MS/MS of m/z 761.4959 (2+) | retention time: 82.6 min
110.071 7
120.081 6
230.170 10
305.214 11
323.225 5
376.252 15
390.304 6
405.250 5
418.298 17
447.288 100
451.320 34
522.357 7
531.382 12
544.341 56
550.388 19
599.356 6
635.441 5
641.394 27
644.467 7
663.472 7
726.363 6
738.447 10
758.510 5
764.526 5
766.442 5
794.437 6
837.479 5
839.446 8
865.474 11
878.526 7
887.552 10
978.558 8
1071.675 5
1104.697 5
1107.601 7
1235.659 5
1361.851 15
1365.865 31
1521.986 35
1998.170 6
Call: (tmtpro)-LLLNELAK(tmtpro)
Confidence in the match: confident, 99%
PTMs: a TMTpro tag on the N-terminus and a TMTpro tag on K8
Elemental formula: C58[13C]14H126N12[15N]4O18
Error: -1.0 ppm
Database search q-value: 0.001
Marked peaks:
- y1+ +K(tmtpro), 451.320
- y2+ +A, 522.357
- y3+ +L, 635.441
- y5+ +NE, 878.526
- y7+ +LL, 1104.697
- b1+ +(tmtpro)-L, 418.298
- b2+ +L, 531.382
- b3+ +L, 644.467
- b4+ +N, 758.510
- b5+ +E, 887.552
- b7+ +LA, 1071.675
- y7-NH3++, 544.341
- a1+, 390.304
- precursor+, 1521.986
- tag ion, 305.214

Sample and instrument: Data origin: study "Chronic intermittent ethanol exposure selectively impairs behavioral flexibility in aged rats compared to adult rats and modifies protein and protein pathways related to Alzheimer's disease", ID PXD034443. The sample is from Rattus norvegicus. Sample details: material: hippocampus; time: young adult (8 weeks old at start); tmt mix: ethanol gavage and water gavage rats; fraction: 17. Digested with trypsin. Spectrometer: Q Exactive HF.